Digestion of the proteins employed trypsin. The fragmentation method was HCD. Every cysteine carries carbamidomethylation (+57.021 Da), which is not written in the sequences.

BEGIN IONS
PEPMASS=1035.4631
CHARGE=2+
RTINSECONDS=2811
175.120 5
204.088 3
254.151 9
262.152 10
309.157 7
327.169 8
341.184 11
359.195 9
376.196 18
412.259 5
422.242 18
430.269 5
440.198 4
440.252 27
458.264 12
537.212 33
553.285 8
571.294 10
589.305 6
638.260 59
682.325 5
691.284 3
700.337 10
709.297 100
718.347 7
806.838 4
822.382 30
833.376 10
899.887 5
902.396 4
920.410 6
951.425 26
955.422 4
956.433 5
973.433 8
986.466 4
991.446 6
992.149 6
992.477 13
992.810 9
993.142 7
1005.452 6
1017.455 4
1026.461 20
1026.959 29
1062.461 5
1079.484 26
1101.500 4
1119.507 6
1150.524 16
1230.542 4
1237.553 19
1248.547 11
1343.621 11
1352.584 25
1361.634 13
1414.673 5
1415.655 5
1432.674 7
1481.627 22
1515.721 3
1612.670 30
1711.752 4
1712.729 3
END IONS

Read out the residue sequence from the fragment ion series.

Taking the precursor at m/z 1035.4631 with its charge of 2+, we get a neutral mass of 2068.912 Da.

y series read C-terminus first; origin at water plus a proton (19.018):
y1 175.120: +156.102 = R
y2 262.152: +87.032 = S
y4 537.212: +275.060 = a gap that may be C(+57.02) + D (this step gives no order)
y5 638.260: +101.048 = T
y6 709.297: +71.037 = A
y7 822.382: +113.085 = L/I
y8 951.425: +129.043 = E
y9 1079.484: +128.059 = Q
y10 1150.524: +71.040 = A
y11 1237.553: +87.029 = S
y12 1352.584: +115.031 = D
y13 1481.627: +129.043 = E
y14 1612.670: +131.043 = M
Last y -> MH+ (whole peptide): 457.25 = residues left unassigned

b series read N-terminus first; origin at a proton (1.007):
b? 359.195: +358.188 = residues left unassigned
b? 458.264: +99.069 = V
b? 589.305: +131.041 = M
b? 718.347: +129.042 = E
b? 833.376: +115.029 = D
b? 920.410: +87.034 = S
b? 991.446: +71.036 = A
b? 1119.507: +128.061 = Q
b? 1248.547: +129.040 = E
b? 1361.634: +113.087 = L/I
b? 1432.674: +71.040 = A

Together the steps give [gap 358.188]VMEDSAQELAT[gap 275.060]SR, with each open stretch written as its mass. Mass does not tell L from I, so L stands for either.

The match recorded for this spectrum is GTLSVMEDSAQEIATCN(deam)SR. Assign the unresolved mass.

358.188 Da is GTLS, whose residues add up to 358.185.
275.060 Da is C(cam)N(deam), whose residues add up to 275.058.
The whole peptide comes to 2068.904 Da, against 2068.912 measured.

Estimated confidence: firm, 99%
Interpreted peaks:
y6 709.297
y5 638.260
y4 537.212
y14 1612.670
y7 822.382
p-NH3(2+) 1026.959
b5-H2O 440.252
y9 1079.484
y8 951.425
y12 1352.584
y13 1481.627
p-H2O(2+) 1026.461
y11 1237.553
y10 1150.524
b13 1361.634
b5 458.264
b12 1248.547
b4-H2O 341.184
b13-H2O 1343.621
b6-H2O 571.294
y2 262.152
b7-H2O 700.337
b8 833.376
b4 359.195
b3-H2O 254.151
b10-H2O 973.433
b14 1432.674
b7 718.347
b11 1119.507
b6 589.305
b10 991.446
b9 920.410
y1 175.120
b14-H2O 1414.673
y17(2+) 956.433
a5 430.269
y16(2+) 899.887
b14-NH3 1415.655
y9-NH3 1062.461
y14(2+) 806.838
b12-H2O 1230.542
b11-H2O 1101.500
b9-H2O 902.396
b15-H2O 1515.721
y6-H2O 691.284